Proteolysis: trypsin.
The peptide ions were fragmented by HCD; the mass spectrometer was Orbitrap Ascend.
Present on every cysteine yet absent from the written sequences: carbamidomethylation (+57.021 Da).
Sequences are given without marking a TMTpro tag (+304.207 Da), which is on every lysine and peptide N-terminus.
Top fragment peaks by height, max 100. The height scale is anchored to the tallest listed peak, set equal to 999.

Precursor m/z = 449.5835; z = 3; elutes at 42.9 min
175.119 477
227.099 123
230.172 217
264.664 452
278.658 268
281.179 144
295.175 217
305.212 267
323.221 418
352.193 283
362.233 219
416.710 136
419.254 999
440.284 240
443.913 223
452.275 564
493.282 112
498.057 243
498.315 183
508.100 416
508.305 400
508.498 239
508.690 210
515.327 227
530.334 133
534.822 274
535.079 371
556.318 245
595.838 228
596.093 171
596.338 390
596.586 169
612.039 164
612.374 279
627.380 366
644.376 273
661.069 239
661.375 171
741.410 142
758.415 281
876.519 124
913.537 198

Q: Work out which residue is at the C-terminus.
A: That is arginine (R).

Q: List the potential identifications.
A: {"FHNELNLR": "strong, 95%"}

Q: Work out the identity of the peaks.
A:
452.28,b1
175.12,y1
352.19,b3^2
758.42,y6
644.38,y5
305.21,cleaved tag
515.33,y4
443.91,parent-NH3^3
295.18,b2^2
416.71,b4^2

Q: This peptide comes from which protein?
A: Importin-8 (IPO8, O15397, Homo sapiens), residues 489 to 496; number of other genes with the same peptide: 1.

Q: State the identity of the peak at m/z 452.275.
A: That peak, m/z 452.275, is b1: the first residue (F), charge 1+.

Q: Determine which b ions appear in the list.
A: b1, b2, b3 and b4.

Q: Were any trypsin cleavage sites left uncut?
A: No site was missed.